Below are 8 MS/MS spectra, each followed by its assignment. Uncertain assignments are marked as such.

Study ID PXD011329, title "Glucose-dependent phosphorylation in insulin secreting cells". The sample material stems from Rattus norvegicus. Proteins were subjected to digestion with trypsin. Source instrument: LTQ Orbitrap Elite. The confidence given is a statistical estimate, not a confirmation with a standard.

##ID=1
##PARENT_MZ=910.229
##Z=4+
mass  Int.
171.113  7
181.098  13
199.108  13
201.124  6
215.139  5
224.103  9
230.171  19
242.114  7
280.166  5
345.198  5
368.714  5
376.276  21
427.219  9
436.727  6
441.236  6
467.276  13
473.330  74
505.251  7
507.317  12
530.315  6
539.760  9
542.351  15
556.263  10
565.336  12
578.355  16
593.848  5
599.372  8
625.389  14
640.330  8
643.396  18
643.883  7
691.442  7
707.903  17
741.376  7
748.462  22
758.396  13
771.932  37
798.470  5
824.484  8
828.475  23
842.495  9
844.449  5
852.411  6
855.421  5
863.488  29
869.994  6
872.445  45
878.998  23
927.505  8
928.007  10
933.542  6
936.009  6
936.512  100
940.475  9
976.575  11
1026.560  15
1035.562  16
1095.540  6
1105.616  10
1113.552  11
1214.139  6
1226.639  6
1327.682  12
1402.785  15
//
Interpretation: (tmt)-DGSSK(tmt)PVGVEQLTDPTIEDASLAQTS(ph)PK(tmt) (99%)
Theoretical neutral mass: 3636.8744 Da
From protein: Transforming, acidic coiled-coil containing protein 1 (Tacc1, A0ABK0LGK2)
Measured neutral mass: 3636.887 Da
Identified fragments:
| m/z | ion |
|---|---|
| 171.113 | int(PT-CO) |
| 181.098 | int(PT-H2O) |
| 199.108 | int(PT) |
| 201.124 | int(SL) |
| 215.139 | int(LT) |
| 230.171 | tag ion |
| 345.198 | b1 |
| 376.276 | y1 |
| 427.219 | int(LTDP) |
| 441.236 | int(PTIE) |
| 467.276 | b5++ |
| 473.330 | y2 |
| 542.351 | y3-H3PO4 |
| 556.263 | int(PTIED) |
| 565.336 | b7++ |
| 593.848 | b8++ |
| 640.330 | y3 |
| 643.396 | y4-H3PO4 |
| 707.903 | b10++ |
| 741.376 | y4 |
| 771.932 | b11++ |
| 828.475 | b12++ |
| 842.495 | y6-H3PO4 |
| 852.411 | y5-NH3 |
| 869.994 | b13-H2O++ |
| 878.998 | b13++ |
| 927.505 | b14-H2O++ |
| 928.007 | b14-NH3++ |
| 933.542 | b5 |
| 936.512 | b14++ |
| 940.475 | y6 |
| 1026.560 | b16-H2O++ |
| 1035.562 | b16++ |
| 1214.139 | b19++ |

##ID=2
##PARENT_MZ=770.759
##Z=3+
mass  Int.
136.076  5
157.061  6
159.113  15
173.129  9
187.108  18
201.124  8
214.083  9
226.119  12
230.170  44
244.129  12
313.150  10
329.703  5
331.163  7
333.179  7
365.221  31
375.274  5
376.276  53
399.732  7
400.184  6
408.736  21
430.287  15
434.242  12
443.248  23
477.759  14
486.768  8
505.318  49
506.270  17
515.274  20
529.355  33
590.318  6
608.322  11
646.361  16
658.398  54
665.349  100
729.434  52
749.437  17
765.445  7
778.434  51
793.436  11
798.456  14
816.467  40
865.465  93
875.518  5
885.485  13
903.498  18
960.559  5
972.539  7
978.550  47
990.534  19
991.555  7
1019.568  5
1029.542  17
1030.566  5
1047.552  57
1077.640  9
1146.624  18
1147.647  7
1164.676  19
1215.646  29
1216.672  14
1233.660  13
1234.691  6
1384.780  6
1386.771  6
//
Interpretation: (tmt)-SLVEASSSGVSVLSLC(cam)EK(tmt) (99%)
Theoretical neutral mass: 2309.2554 Da
From protein: Proliferation-associated protein 2G4 (Pa2g4, Q6AYD3)
Measured neutral mass: 2309.255 Da
Identified fragments:
| m/z | ion |
|---|---|
| 159.113 | int(VS-CO) |
| 173.129 | int(LS-CO) |
| 187.108 | int(VS) |
| 201.124 | int(LS) |
| 226.119 | int(SGV-H2O) |
| 230.170 | tag ion |
| 244.129 | int(SGV) |
| 331.163 | int(SSGV) |
| 333.179 | y3++ |
| 376.276 | y1 |
| 430.287 | b2 |
| 505.318 | y2 |
| 529.355 | b3 |
| 658.398 | b4 |
| 665.349 | y3 |
| 729.434 | b5 |
| 778.434 | y4 |
| 798.456 | b6-H2O |
| 816.467 | b6 |
| 865.465 | y5 |
| 885.485 | b7-H2O |
| 903.498 | b7 |
| 978.550 | y6 |
| 990.534 | b8 |
| 1029.542 | b9-H2O |
| 1047.552 | b9 |
| 1146.624 | b10 |
| 1215.646 | b11-H2O |
| 1233.660 | b11 |

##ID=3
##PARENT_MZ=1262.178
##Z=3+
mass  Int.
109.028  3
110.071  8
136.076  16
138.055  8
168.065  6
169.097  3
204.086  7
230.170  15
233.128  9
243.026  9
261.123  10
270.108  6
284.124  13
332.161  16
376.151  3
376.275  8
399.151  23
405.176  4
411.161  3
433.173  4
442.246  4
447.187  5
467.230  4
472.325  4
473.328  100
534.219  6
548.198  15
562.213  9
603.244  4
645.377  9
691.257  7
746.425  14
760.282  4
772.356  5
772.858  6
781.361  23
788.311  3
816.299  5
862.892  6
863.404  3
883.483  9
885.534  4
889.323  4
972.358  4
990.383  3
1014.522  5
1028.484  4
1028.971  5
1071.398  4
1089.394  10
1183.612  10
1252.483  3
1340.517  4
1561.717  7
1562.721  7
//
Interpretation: (ac)-SYPADDYES(ph)ETAYDPYAYPGDYDMHTGDPK(tmt) (35%) / (ac)-SYPADDYESET(ph)AYDPYAYPGDYDMHTGDPK(tmt) (20%) / (ac)-SYPADDY(ph)ESETAYDPYAYPGDYDMHTGDPK(tmt) (15%) / (ac)-SYPADDYESETAY(ph)DPYAYPGDYDMHTGDPK(tmt) (15%)
These differ only in where the modification sits.
From protein: Eukaryotic translation initiation factor 3 subunit L (Eif3l, G3V7G9)
Measured neutral mass: 3783.512 Da
Identified fragments for the first candidate:
| m/z | ion |
|---|---|
| 110.071 | immonium H |
| 136.076 | immonium Y |
| 169.097 | int(PA) |
| 230.170 | tag ion |
| 233.128 | int(YP-CO) |
| 261.123 | int(YP) |
| 270.108 | int(PGD) |
| 284.124 | int(PAD) |
| 332.161 | int(YPA) |
| 376.151 | int(YDP) |
| 376.275 | y1 |
| 399.151 | int(PADD) |
| 411.161 | int(HTGD) |
| 433.173 | int(YPGD) |
| 442.246 | y6++ |
| 447.187 | int(YPAD) |
| 473.328 | y2 |
| 548.198 | int(PGDYD) |
| 562.213 | int(PADDY) |
| 645.377 | y4 |
| 691.257 | b6 |
| 746.425 | y5 |
| 772.356 | y12-H2O++ |
| 772.858 | y12-H2O++ isotope |
| 781.361 | y12++ |
| 862.892 | y13++ |
| 883.483 | y6 |
| 1014.522 | y7 |
| 1561.717 | y12 |
| 1562.721 | y12 isotope |

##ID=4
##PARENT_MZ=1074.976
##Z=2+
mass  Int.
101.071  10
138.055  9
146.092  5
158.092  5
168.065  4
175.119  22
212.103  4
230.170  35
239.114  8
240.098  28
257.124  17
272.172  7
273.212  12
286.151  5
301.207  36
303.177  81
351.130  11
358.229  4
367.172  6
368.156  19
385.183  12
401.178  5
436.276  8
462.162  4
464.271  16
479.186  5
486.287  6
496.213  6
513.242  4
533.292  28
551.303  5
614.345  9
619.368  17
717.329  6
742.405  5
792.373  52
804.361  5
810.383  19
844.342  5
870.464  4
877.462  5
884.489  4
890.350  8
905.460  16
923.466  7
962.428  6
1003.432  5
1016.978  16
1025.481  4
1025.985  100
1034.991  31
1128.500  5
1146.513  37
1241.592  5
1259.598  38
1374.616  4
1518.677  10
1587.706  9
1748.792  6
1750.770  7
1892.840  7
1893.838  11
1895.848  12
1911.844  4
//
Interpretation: (tmt)-AYS(ph)GSDLPSGTSGGGGADGAR (65%) / (tmt)-AYSGS(ph)DLPSGTSGGGGADGAR (30%)
These differ only in where the modification sits.
Measured neutral mass: 2147.937 Da
Identified fragments for the first candidate:
| m/z | ion |
|---|---|
| 158.092 | y1-NH3 |
| 175.119 | y1 |
| 230.170 | tag ion |
| 273.212 | a1 |
| 286.151 | y3-NH3 |
| 301.207 | b1 |
| 303.177 | y3 |
| 401.178 | y4-NH3 |
| 436.276 | a2 |
| 464.271 | b2 |
| 533.292 | b3-H3PO4 |
| 717.329 | y9 |
| 792.373 | b6-H3PO4 |
| 804.361 | y10 |
| 890.350 | b6 |
| 905.460 | b7-H3PO4 |
| 962.428 | y12 |
| 1003.432 | b7 |
| 1025.985 | p-H3PO4++ |
| 1128.500 | y14-H2O |
| 1146.513 | y14 |
| 1241.592 | y15-H2O |
| 1259.598 | y15 |
| 1374.616 | y16 |
| 1518.677 | y18 |
| 1587.706 | y19-H3PO4 |
| 1748.792 | b18-H3PO4 |
| 1750.770 | y20-H3PO4 |

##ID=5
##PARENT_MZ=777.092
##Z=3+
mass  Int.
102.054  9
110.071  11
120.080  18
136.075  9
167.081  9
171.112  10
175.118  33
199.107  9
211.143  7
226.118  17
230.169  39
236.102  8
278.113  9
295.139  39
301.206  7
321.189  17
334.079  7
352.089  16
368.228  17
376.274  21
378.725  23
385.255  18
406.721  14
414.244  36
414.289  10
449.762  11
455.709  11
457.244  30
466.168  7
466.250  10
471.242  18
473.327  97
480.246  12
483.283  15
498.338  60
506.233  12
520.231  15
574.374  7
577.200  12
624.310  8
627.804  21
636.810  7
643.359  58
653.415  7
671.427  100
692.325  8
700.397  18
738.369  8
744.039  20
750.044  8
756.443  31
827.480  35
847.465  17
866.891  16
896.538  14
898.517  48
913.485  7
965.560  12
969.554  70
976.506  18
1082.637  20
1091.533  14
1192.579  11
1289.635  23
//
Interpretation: (tmt)-ALGGDLAAAIPSS(ph)PQPTPK(tmt) (95%)
Theoretical neutral mass: 2328.2496 Da
From protein: Protein piccolo (Pclo, Q9JKS6)
Measured neutral mass: 2328.254 Da
Identified fragments:
| m/z | ion |
|---|---|
| 171.112 | int(LG) |
| 199.107 | int(PT) |
| 211.143 | int(IP) |
| 226.118 | int(PQ) |
| 230.169 | tag ion |
| 301.206 | b1 |
| 334.079 | int(PSS(ph)-H2O) |
| 352.089 | int(PSS(ph)) |
| 376.274 | y1 |
| 414.289 | b2 |
| 473.327 | y2 |
| 483.283 | y7-H3PO4++ |
| 574.374 | y3 |
| 577.200 | int(PSS(ph)PQ) |
| 624.310 | y9++ |
| 643.359 | b5 |
| 653.415 | y4-H2O |
| 671.427 | y4 |
| 756.443 | b6 |
| 827.480 | b7 |
| 896.538 | y6 |
| 898.517 | b8 |
| 965.560 | y7-H3PO4 |
| 969.554 | b9 |
| 1082.637 | b10 |

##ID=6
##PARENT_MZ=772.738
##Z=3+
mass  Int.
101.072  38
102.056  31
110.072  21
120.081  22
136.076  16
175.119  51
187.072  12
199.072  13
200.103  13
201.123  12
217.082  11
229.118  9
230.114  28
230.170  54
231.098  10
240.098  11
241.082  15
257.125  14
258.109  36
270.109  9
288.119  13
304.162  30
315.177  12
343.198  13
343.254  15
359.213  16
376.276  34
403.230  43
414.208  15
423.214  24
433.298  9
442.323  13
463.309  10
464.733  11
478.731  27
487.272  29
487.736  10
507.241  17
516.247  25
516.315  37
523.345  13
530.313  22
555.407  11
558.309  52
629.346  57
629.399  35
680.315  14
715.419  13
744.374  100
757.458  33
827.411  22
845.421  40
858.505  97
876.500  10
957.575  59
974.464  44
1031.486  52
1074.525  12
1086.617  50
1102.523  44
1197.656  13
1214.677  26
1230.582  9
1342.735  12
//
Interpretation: (tmt)-EQAADTEGAQEVTQLLVER (99%)
Theoretical neutral mass: 2315.1808 Da
From protein: AP-3 complex subunit delta-1 (Ap3d1, F7F0K5)
Measured neutral mass: 2315.192 Da
Identified fragments:
| m/z | ion |
|---|---|
| 101.072 | immonium Q |
| 102.056 | immonium E |
| 175.119 | y1 |
| 187.072 | int(AD) |
| 199.072 | int(DT-H2O) |
| 200.103 | int(QA) |
| 201.123 | int(VT) |
| 217.082 | int(DT) |
| 229.118 | int(EV) |
| 230.114 | int(TQ) |
| 230.170 | tag ion |
| 231.098 | int(TE) |
| 240.098 | int(QE-H2O) |
| 257.125 | int(GAQ) |
| 258.109 | int(QE) |
| 270.109 | int(ADT-H2O) |
| 288.119 | int(ADT) |
| 304.162 | y2 |
| 343.198 | int(TQL) |
| 359.213 | b1 |
| 403.230 | y3 |
| 487.272 | b2 |
| 516.315 | y4 |
| 530.313 | a3 |
| 558.309 | b3 |
| 629.346 | b4 |
| 629.399 | y5 |
| 744.374 | b5 |
| 757.458 | y6 |
| 827.411 | b6-H2O |
| 845.421 | b6 |
| 858.505 | y7 |
| 957.575 | y8 |
| 974.464 | b7 |
| 1031.486 | b8 |
| 1074.525 | a9 |
| 1086.617 | y9 |
| 1102.523 | b9 |
| 1197.656 | y10-NH3 |
| 1214.677 | y10 |
| 1230.582 | b10 |
| 1342.735 | y12 |

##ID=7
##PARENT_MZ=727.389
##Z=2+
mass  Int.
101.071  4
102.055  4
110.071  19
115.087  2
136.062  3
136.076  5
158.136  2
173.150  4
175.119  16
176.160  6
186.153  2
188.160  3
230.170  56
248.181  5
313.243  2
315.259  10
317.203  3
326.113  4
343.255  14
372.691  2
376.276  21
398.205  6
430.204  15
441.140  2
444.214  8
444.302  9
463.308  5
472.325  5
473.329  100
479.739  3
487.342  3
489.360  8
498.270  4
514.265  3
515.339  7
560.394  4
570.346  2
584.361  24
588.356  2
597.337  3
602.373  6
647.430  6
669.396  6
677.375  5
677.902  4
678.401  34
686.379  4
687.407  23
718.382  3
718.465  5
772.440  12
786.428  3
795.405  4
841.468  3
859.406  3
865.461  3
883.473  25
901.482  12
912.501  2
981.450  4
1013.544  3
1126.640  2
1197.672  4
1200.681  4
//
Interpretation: (tmt)-LTAS(ph)PSDPK(tmt) (90%) / (tmt)-LTASPS(ph)DPK(tmt) (10%)
These differ only in where the modification sits.
Theoretical neutral mass: 1452.7631 Da
Measured neutral mass: 1452.763 Da
Identified fragments for the first candidate:
| m/z | ion |
|---|---|
| 230.170 | tag ion |
| 315.259 | a1 |
| 343.255 | b1 |
| 376.276 | y1 |
| 444.302 | b2 |
| 473.329 | y2 |
| 487.342 | a3 |
| 515.339 | b3 |
| 570.346 | y3-H2O |
| 584.361 | b4-H3PO4 |
| 588.356 | y3 |
| 678.401 | p-H3PO4++ |
| 718.382 | p-H2O++ |
| 772.440 | y5 |
| 841.468 | y6-H3PO4 |
| 883.473 | b7-H3PO4 |
| 912.501 | y7-H3PO4 |
| 981.450 | b7 |
| 1013.544 | y8-H3PO4 |

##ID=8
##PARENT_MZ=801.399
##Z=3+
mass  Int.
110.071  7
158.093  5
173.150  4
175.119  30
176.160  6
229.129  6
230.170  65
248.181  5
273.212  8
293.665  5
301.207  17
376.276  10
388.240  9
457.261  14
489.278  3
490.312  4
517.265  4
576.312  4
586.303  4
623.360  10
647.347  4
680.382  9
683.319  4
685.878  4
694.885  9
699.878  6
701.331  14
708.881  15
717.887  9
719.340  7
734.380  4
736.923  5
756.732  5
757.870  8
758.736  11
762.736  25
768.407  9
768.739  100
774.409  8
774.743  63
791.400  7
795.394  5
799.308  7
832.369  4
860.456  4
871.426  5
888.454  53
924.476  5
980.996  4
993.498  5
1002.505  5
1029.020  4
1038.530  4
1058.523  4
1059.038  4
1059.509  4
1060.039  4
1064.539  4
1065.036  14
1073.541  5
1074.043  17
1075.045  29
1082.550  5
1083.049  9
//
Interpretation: (tmt)-ASS(ph)EDMLNK(tmt)PGSASSGVAR (98%)
Theoretical neutral mass: 2401.1714 Da
From protein: Sperm antigen with calponin homology and coiled-coil domains 1 (Specc1, A0A0G2K5D7)
Measured neutral mass: 2401.175 Da
Identified fragments:
| m/z | ion |
|---|---|
| 158.093 | y1-NH3 |
| 175.119 | y1 |
| 229.129 | y2-NH3 |
| 230.170 | tag ion |
| 273.212 | a1 |
| 301.207 | b1 |
| 388.240 | b2 |
| 457.261 | b3-H3PO4 |
| 489.278 | y5 |
| 576.312 | y6 |
| 586.303 | b4-H3PO4 |
| 623.360 | y11++ |
| 647.347 | y7 |
| 680.382 | y12++ |
| 701.331 | b5-H3PO4 |
| 708.881 | b9-H3PO4++ |
| 734.380 | y8 |
| 736.923 | y13++ |
| 757.870 | b9++ |
| 768.739 | p-H3PO4+++ |
| 791.400 | y9 |
| 795.394 | p-H2O+++ |
| 799.308 | b5 |
| 832.369 | b6-H3PO4 |
| 871.426 | y10-NH3 |
| 888.454 | y10 |
| 924.476 | y16++ |
| 1002.505 | y18-H3PO4++ |